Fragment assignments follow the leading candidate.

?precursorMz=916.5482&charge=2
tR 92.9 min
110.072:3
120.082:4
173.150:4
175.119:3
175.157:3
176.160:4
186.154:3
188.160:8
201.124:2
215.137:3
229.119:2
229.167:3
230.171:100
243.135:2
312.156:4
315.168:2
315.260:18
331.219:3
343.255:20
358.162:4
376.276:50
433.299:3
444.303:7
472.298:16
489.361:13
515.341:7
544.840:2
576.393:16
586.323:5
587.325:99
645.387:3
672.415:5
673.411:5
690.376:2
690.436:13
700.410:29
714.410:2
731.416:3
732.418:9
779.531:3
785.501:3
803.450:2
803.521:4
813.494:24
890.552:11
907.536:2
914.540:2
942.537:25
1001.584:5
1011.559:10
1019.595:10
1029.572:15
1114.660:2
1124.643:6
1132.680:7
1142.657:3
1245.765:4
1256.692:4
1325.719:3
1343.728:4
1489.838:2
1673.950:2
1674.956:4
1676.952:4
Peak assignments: 376.276 = y1 +K(tmt), 489.361 = y2 +I, 576.393 = y3 +S, 690.436 = y4 +N, 803.521 = y5 +I, 890.552 = y6 +S, 1019.595 = y7 +E, 1132.680 = y8 +L, 1245.765 = y9 +I, 1489.838 = y11 +ED, 343.255 = b1 +(tmt)-L, 472.298 = b2 +E, 587.325 = b3 +D, 700.410 = b4 +I, 813.494 = b5 +L, 942.537 = b6 +E, 1029.572 = b7 +S, 1142.657 = b8 +I, 1256.692 = b9 +N, 1343.728 = b10 +S, 673.411 = y4-NH3, 1001.584 = y7-H2O, 1114.660 = y8-H2O, 1011.559 = b7-H2O, 1124.643 = b8-H2O, 1325.719 = b10-H2O, 315.260 = a1, 444.303 = a2, 672.415 = a4, 785.501 = a5, 914.540 = a6, 907.536 = parent-H2O++, 201.124 = internal-SI, 229.119 = internal-DI, 243.135 = internal-LE, 315.168 = internal-SIN, 358.162 = internal-EDI, 230.171 = whole tag
Candidates: {"(tmt)-LEDILESINSIK(tmt)": "99%"}
Mods: a TMT 6/10/11-plex tag on the N-terminus and a TMT 6/10/11-plex tag on K12; Error: +6.0 ppm; Intensity explained: 85%; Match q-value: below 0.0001; From protein: Transmembrane emp24 domain-containing protein 5 (Tmed5, Q9CXE7); Protein positions: 153-164; Taxon: Mus musculus; Order not shown by the fragments: none

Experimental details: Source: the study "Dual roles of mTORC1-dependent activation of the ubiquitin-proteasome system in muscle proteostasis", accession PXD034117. The sample was obtained from Mus musculus. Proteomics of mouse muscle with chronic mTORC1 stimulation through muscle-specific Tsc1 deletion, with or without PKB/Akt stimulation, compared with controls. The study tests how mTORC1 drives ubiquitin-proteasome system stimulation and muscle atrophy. Experimental condition: material: skeletal muscle. The digestion used trypsin. Instrument: Q Exactive HF.